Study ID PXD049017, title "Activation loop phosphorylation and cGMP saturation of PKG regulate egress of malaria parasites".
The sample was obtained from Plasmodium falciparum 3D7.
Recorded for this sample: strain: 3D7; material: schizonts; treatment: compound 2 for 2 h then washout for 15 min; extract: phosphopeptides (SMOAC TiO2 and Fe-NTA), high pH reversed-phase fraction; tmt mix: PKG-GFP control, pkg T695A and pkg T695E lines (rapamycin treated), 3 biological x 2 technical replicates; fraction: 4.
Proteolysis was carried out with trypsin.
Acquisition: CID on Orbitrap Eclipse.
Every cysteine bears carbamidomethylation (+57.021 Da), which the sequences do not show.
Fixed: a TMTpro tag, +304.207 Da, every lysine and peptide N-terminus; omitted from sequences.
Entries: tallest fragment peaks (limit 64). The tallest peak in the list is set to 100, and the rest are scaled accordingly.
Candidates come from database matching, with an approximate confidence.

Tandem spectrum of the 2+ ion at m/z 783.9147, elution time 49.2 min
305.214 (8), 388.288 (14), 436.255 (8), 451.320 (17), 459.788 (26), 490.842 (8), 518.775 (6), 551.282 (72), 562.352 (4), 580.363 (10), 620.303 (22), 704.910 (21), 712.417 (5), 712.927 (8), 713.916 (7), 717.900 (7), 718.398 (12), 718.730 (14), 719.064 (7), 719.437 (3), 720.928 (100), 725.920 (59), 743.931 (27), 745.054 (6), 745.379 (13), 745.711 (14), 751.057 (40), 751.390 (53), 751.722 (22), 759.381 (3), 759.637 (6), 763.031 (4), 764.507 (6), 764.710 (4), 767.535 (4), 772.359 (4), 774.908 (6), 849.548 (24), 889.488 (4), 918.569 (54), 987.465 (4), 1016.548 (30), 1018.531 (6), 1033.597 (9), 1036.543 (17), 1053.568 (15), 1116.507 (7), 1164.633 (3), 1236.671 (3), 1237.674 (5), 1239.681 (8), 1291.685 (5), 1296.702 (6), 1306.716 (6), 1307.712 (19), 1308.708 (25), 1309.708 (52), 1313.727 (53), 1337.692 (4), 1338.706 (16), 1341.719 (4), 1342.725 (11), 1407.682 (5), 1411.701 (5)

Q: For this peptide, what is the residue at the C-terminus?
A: Lysine, written K.

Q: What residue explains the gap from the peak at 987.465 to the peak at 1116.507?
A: A residue mass of 129.043, that of glutamate (E), matches the observed gap of 129.042.

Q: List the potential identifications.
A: MDS(+79.97)IREK - 99%

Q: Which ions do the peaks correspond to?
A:
ion	m/z
b(2)	551.28
y(5)-H3PO4	918.57
y(5)	1016.55
y(5)-H3PO4^2+	459.79
y(4)	849.55
b(3)-H3PO4	620.30
y(1)	451.32
y(2)	580.36
y(6)-H3PO4	1033.60
intact tag	305.21
b(1)	436.26
b(6)	1116.51
b(6)-H3PO4	1018.53
parent-H2O^2+	774.91
b(5)	987.47
b(5)-H3PO4	889.49
y(2)-H2O	562.35
y(3)-NH3	719.44

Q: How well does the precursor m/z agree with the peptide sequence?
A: Expected m/z 783.9140; deviation +0.9 ppm.

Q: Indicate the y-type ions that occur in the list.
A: y1, y2, y4 and y5.

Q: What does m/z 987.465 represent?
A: m/z 987.465 is assigned as b(5), that is, the first 5 residues (MDSIR), charge 1+.

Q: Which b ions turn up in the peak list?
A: b1, b2, b5 and b6.